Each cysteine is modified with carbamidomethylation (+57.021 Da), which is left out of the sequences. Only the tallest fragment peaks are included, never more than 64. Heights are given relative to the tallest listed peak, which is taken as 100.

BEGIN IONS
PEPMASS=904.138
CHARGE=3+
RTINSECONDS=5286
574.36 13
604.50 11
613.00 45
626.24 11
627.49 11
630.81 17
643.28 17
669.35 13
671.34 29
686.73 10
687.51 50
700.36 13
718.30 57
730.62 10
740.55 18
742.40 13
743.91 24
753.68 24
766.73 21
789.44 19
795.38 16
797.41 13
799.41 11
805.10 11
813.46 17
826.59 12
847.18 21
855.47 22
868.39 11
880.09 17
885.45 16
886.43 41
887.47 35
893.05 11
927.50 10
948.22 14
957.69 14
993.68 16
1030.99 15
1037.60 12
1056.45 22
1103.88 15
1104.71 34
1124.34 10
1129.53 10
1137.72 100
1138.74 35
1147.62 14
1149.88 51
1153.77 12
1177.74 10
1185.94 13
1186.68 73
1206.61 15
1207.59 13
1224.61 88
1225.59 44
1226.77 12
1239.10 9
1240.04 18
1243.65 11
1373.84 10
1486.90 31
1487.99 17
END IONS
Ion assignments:
y11(2+): 613.00
y5: 627.49
b14(2+): 687.51
y6: 740.55
b15(2+): 743.91
y14(2+): 753.68
b7: 766.73
y7: 855.47
y9: 1056.45
b22(2+): 1124.34
y22(2+): 1137.72
y11-18: 1206.61
y11-18 isotope: 1207.59
y11: 1224.61
y11 isotope: 1225.59
b14: 1373.84
b15: 1486.90
b15 isotope: 1487.99
Candidates, best first:
- ILLPDLTGHGTSPALPANSDLYSMAR | 99%
Mods: none
Formula: C119H192N32O38S
Matched intensity: 40%
Bonds covered: 10 of 25
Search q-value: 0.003
Observed mass: 2709.392 Da

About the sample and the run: In terms of species, the sample is from Myxococcus xanthus DK 1622. Conditions of this sample: strain: DK1622; material: colony cells from interaction zone; medium: CTT agar (1.5%); pairing: wild type with wild type (non-boundary); genotype: wild type. Proteins were subjected to digestion with trypsin. Data were collected with CID fragmentation on LTQ Orbitrap Velos. The fragment scans are low resolution (about ±0.5 m/z).